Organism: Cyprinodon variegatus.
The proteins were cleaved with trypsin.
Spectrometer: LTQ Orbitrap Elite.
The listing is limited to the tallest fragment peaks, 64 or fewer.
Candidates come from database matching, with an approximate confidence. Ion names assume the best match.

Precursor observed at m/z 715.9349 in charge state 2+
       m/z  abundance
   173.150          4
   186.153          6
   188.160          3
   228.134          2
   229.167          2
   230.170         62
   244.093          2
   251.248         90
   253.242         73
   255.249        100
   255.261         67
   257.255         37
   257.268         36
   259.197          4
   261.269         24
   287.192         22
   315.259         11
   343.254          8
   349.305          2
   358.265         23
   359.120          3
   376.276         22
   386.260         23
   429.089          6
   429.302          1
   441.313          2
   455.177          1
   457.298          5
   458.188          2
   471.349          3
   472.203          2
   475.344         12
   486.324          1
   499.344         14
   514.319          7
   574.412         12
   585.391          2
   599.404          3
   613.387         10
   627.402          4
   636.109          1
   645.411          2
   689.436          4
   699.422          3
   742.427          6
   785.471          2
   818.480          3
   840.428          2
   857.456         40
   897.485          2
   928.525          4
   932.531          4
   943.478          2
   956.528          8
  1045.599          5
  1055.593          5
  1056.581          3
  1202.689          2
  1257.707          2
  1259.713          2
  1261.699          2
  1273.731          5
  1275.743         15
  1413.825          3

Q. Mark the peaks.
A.
mz,ion
230.170,whole tag
259.197,a1
287.192,b1
358.265,a2
359.120,NED internal
376.276,y1
386.260,b2
458.188,NEDV internal
471.349,a3
472.203,LNED internal
475.344,y2
499.344,b3
574.412,y3
585.391,a4
613.387,b4
689.436,y4
742.427,b5
818.480,y5
840.428,b6-17
857.456,b6
928.525,a7
932.531,y6
956.528,b7
1045.599,y7
1055.593,b8

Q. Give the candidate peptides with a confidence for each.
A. [TMT6plex]-GVLNEDVVK[TMT6plex]
P(correct): 0.99